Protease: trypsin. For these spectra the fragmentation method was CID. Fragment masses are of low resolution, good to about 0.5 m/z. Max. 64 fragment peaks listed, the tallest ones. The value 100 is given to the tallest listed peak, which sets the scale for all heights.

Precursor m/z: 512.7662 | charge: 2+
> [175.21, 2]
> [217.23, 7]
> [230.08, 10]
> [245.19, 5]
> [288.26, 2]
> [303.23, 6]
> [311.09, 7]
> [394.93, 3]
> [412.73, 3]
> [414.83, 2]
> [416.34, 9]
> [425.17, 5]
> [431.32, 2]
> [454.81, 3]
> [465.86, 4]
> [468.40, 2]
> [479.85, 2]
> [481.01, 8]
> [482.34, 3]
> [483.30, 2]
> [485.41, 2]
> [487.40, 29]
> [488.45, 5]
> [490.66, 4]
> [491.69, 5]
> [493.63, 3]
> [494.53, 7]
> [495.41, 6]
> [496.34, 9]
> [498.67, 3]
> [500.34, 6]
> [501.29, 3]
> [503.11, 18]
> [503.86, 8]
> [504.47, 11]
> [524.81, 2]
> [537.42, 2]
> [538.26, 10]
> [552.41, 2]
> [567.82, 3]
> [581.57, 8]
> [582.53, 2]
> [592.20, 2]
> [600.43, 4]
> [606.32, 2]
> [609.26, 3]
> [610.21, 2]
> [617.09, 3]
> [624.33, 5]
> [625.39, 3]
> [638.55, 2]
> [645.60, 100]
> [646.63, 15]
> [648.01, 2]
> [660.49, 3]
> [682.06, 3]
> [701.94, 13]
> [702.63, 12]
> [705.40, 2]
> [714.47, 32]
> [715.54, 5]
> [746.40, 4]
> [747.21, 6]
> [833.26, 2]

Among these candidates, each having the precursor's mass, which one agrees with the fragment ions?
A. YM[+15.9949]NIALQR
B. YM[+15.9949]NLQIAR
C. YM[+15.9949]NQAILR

Answer: A (YM[+15.9949]NIALQR).

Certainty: 99%
Interpreted peaks:
ion	m/z
y1	175.21
y2	303.23
y3	416.34
y4	487.40
y5	600.43
y6	714.47
b2	311.09
b3	425.17
b4	538.26
b5	609.26
b5-NH3	592.20
b6-NH3	705.40
parent-H2O^2	503.86
y4 iso1	488.45
y6 iso1	715.54